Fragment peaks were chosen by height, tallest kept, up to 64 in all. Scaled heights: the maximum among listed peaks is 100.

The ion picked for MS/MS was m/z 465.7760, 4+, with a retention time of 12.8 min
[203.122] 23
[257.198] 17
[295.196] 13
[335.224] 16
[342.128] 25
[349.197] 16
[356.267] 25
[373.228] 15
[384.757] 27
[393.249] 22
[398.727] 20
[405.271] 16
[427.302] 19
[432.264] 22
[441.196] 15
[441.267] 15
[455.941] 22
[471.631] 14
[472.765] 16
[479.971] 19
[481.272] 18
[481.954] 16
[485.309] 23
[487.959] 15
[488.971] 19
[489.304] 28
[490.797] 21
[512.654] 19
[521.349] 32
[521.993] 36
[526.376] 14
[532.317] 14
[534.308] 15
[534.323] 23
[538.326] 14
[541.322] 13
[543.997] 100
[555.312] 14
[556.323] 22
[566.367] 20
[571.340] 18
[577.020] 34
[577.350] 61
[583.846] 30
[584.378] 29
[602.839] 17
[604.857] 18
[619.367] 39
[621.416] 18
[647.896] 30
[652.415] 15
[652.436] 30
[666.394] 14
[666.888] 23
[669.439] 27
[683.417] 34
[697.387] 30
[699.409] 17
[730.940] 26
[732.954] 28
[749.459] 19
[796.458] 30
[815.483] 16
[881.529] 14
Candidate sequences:
1. MVGLKKKNPDEVKKVF - 90%
Modifications: none | Formula: C85H146N22O22S | Mass error: +2.5 ppm | Intensity explained: 34% | Bonds covered: 7 of 15 | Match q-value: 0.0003 | Organism: Mus musculus | Neutral mass: 1859.075 Da
Peaks accounted for: 203.122 = a2, 356.267 = VKK internal, 393.249 = y3, 427.302 = GLKK internal, 441.267 = b8-H2O^2, 472.765 = y8-NH3^2, 481.272 = y8^2, 485.309 = EVKK internal, 521.349 = y4, 543.997 = y14^3, 556.323 = b10^2, 577.020 = y15^3, 577.350 = y15^3 M+1, 666.394 = y11^2, 697.387 = PDEVKK internal, 749.459 = y6, 815.483 = y14^2, 881.529 = b8-H2O

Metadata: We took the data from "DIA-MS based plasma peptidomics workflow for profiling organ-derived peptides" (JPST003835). Sample source (organism): Mus musculus. The sample: material: muscle; extract: endogenous peptide extract. Note that the peptides were measured with no protease digestion. The instrument was timsTOF HT.